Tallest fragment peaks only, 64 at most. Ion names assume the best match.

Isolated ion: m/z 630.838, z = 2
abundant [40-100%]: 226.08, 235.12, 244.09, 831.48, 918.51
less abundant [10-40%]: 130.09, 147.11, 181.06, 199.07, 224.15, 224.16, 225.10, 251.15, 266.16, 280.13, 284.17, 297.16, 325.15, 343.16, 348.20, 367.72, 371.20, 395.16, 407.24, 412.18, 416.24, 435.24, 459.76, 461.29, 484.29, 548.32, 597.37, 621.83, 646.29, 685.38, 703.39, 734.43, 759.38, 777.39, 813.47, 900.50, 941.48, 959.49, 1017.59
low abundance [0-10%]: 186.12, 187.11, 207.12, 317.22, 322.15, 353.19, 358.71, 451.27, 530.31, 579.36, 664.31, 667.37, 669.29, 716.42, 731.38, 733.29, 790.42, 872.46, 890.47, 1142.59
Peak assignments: y1-NH3 at 130.09, y1 at 147.11, internal VS at 187.11, internal PH-CO at 207.12, internal SH at 225.10, b2-H2O at 226.08, internal PH at 235.12, b2 at 244.09, internal HL at 251.15, y2-H2O at 266.16, y2 at 284.17, internal SPH at 322.15, b3-H2O at 325.15, b3 at 343.16, internal PHL at 348.20, y3-H2O at 353.19, y6-H2O++ at 358.71, y6++ at 367.72, y3 at 371.20, y7-H2O++ at 407.24, b4-H2O at 412.18, y7++ at 416.24, internal SPHL at 435.24, internal HLIS at 451.27, y8++ at 459.76, internal PHLI at 461.29, y4 at 484.29, internal PHLIS at 548.32, y5-H2O at 579.36, y5 at 597.37, precursor-H2O++ at 621.83, b6-H2O at 646.29, b6 at 664.31, internal PHLISH at 685.38, y6-H2O at 716.42, y6 at 734.43, b7-H2O at 759.38, b7 at 777.39, y7-H2O at 813.47, y7 at 831.48, b8-H2O at 872.46, b8 at 890.47, y8-H2O at 900.50, y8 at 918.51, b9-H2O at 959.49, y9 at 1017.59
Likeliest peptide: ENVSPHLISHK
Conf.: 99%
Runners-up: -
Backbone bonds with an ion: 9 of 10; Protein match: Glucose-6-phosphate isomerase (KK1_019183, A0A151TC03); Taxon: Cajanus cajan; Neutral mass: 1259.661 Da

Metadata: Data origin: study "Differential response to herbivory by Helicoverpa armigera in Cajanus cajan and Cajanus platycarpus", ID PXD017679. The sample comes from Cajanus cajan. The sample: material: leaf. Digestion of the proteins employed trypsin. The measurements were made on Q Exactive HF.